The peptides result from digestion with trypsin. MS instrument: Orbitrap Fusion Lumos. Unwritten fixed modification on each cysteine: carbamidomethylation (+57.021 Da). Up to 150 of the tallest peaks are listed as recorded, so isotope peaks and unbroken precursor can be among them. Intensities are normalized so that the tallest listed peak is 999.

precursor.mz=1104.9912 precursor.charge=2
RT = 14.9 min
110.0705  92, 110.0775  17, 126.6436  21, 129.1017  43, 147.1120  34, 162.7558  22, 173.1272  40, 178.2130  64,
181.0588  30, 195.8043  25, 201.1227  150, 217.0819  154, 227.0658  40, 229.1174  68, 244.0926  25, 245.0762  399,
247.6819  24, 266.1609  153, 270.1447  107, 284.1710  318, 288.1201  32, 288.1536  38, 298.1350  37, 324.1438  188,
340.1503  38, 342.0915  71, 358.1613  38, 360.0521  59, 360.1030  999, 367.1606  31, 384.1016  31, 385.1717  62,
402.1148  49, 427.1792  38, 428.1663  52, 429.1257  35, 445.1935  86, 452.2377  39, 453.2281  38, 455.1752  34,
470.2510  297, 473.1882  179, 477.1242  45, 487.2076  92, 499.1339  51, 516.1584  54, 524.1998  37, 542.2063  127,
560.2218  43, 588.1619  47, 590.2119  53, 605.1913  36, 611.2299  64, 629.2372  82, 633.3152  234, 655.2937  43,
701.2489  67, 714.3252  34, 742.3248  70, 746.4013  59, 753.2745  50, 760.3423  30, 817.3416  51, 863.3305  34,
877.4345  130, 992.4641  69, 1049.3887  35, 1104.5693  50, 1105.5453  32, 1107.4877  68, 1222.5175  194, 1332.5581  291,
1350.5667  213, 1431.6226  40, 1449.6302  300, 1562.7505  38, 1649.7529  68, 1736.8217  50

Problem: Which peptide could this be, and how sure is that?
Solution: DEDLSSLVQDDDMLYWHK (firm)

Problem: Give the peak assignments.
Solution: imm H = 110.0705; y1-H2O = 129.1017; y1 = 147.1120; int(LS-CO) = 173.1272; int(LS) = 201.1227; a2 = 217.0819; b2-H2O = 227.0658; int(DL) = 229.1174; int(QD) = 244.0926; b2 = 245.0762; y2-H2O = 266.1609; int(LSS-H2O) = 270.1447; y2 = 284.1710; int(LSS) = 288.1536; int(WH) = 324.1438; int(EDL-H2O) = 340.1503; b3-H2O = 342.0915; int(EDL) = 358.1613; b3 = 360.1030; a4 = 445.1935; y3-H2O = 452.2377; y3-NH3 = 453.2281; b4-H2O = 455.1752; y3 = 470.2510; b4 = 473.1882; int(DDDM) = 477.1242; int(YWH) = 487.2076; b5-H2O = 542.2063; b5 = 560.2218; b6-H2O = 629.2372; y4 = 633.3152; b7-H2O = 742.3248; y5 = 746.4013; b7 = 760.3423; y6 = 877.4345; y7 = 992.4641; y8 = 1107.4877; y9 = 1222.5175; b12 = 1332.5581; y10 = 1350.5667; y11-H2O = 1431.6226; y11 = 1449.6302; y12 = 1562.7505; y13 = 1649.7529; y14 = 1736.8217

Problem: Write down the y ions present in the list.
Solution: y1, y2, y3, y4, y5, y6, y7, y8, y9, y10, y11, y12, y13 and y14.